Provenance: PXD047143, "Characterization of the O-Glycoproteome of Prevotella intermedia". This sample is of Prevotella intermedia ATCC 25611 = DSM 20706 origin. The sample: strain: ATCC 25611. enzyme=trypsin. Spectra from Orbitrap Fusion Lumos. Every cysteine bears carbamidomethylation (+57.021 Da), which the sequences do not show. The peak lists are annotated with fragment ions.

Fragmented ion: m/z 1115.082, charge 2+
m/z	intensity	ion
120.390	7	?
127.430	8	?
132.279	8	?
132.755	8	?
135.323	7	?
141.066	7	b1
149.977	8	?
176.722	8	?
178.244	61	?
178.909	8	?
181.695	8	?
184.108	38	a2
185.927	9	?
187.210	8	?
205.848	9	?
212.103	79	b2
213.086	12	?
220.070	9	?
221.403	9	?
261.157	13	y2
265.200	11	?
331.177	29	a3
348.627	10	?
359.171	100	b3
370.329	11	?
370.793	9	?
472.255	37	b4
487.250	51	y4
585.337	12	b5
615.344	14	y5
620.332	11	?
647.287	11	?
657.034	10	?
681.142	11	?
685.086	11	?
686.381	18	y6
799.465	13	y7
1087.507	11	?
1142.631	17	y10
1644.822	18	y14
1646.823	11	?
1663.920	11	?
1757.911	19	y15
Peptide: (+26.02)-NAFLLCDNLTEIIAKPENK - high, 90%
Modifications: an acetaldehyde adduct on the N-terminus; Monoisotopic mass: 2228.1511 Da; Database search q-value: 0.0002; Observed mass: 2228.149 Da; Order not shown by the fragments: C6-L9, T10-I12, P16-E17, N18-K19